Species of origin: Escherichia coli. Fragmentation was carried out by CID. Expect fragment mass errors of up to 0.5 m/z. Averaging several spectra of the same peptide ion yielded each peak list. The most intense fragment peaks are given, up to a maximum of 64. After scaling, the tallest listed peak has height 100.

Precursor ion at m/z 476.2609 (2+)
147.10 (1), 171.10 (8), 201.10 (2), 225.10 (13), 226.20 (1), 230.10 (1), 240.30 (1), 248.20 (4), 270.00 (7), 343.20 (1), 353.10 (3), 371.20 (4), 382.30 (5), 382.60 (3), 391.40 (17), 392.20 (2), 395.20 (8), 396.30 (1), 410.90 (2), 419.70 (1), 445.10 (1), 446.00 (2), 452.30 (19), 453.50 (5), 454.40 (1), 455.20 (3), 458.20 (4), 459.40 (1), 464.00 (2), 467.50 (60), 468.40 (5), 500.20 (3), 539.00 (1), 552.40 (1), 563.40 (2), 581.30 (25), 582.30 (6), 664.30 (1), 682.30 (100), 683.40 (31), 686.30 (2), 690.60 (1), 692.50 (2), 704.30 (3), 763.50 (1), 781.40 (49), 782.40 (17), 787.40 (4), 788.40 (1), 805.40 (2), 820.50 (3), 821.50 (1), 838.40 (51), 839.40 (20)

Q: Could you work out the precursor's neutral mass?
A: The m/z less the proton mass (1.00728), all multiplied by 2, is 950.507 Da.

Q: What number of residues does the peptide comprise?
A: 9 residues long.

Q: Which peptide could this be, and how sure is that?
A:
1) IGVTEGFTK (confidence 0.99)

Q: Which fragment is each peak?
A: 171.10 [b2], 248.20 [y2], 353.10 [b4-H2O], 371.20 [b4], 382.30 [y7-H2O²⁺], 391.40 [y7²⁺], 395.20 [y3], 396.30 [y3 isotope], 452.30 [y4], 467.50 [precursor-H2O²⁺], 500.20 [b5], 581.30 [y5], 582.30 [y5 isotope], 682.30 [y6], 683.40 [y6 isotope], 704.30 [b7], 781.40 [y7], 782.40 [y7 isotope], 787.40 [b8-H2O], 788.40 [b8-H2O isotope], 805.40 [b8], 820.50 [y8-H2O], 821.50 [y8-H2O isotope], 838.40 [y8], 839.40 [y8 isotope]

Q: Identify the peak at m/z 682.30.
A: Ion y6 is the peak at m/z 682.30: the last 6 residues (TEGFTK), charge 1+.

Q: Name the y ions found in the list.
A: y2, y3, y4, y5, y6, y7 and y8.

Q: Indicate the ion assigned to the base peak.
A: Assignment for m/z 682.30: y6, i.e. the last 6 residues (TEGFTK), charge 1+.

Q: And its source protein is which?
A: Large ribosomal subunit protein uL6 (rplF, P0AG55), residues 77 to 85.